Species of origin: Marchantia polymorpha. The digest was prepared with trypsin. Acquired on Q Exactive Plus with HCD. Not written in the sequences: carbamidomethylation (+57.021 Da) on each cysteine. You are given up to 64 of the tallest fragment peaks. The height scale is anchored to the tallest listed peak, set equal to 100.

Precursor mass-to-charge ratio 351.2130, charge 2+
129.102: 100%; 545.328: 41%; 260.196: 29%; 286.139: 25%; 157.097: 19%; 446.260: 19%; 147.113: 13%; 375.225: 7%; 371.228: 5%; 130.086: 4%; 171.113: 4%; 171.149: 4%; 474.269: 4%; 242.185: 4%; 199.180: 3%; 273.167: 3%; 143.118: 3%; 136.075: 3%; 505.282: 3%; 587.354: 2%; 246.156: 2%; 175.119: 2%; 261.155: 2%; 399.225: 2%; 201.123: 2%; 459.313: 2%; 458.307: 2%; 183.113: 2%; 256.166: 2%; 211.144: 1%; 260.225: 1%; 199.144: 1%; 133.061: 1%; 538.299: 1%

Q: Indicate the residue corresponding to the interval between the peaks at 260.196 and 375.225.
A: For a gap of 115.029, the match is aspartate (D), with residue mass 115.027.

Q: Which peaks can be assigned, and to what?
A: y1 +K (147.113), y2 +L (260.196), y3 +D (375.225), y4 +A (446.260), y5 +V (545.328), y5²⁺ (273.167), b2 +GV (157.097), b3 +V (256.166), y1-NH3 (130.086), y2-H2O (242.185), a2 (129.102), internal VA-CO (143.118), internal VA (171.113), internal VV-CO (171.149), internal VV (199.144), internal VAD (286.139), internal VADL (399.225)

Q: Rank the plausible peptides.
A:
#1 GVVADLK, secure, 99%